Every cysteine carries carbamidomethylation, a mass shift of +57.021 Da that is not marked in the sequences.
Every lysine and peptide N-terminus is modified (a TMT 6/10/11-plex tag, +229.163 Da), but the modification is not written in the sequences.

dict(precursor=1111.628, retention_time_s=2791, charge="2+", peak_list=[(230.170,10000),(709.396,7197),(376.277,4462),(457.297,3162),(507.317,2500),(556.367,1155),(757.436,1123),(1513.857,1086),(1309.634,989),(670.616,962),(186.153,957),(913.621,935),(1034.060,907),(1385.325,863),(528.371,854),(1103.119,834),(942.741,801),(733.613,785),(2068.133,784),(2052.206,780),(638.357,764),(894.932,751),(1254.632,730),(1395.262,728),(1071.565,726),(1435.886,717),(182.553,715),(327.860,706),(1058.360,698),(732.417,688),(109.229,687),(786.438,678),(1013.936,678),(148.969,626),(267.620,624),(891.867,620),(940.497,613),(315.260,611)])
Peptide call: LNVKNEELDAMMK (prob. 99%)
Theoretical neutral mass: 2221.2419 Da
Share of listed intensity explained: 68%
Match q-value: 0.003
Order not shown by the fragments: N5-D9
Peak annotations:
mz,ion
230.17,intact tag
315.26,a1
376.28,y1
457.30,b2
507.32,y2
528.37,a3
556.37,b3
638.36,y3
709.40,y4
757.44,b9 2+
913.62,b4
940.50,y12 2+
1103.12,p-NH3 2+
1309.63,y9
1513.86,b9

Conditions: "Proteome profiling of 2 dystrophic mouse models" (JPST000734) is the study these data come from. Source species: Mus musculus. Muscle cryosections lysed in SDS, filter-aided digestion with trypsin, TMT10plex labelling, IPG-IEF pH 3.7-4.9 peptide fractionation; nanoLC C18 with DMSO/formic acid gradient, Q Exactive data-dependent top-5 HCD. The sample: strain: C57BL/6 background; material: tibialis anterior muscle; health: mixed: healthy and Duchenne muscular dystrophy models; time: 16 weeks of age; multiplexed genotypes: wild type, mdx, mdx52 (3 mice each); fraction: IEF fraction 69. Proteins were cut into peptides with trypsin. Which instrument and fragmentation? Q Exactive and HCD.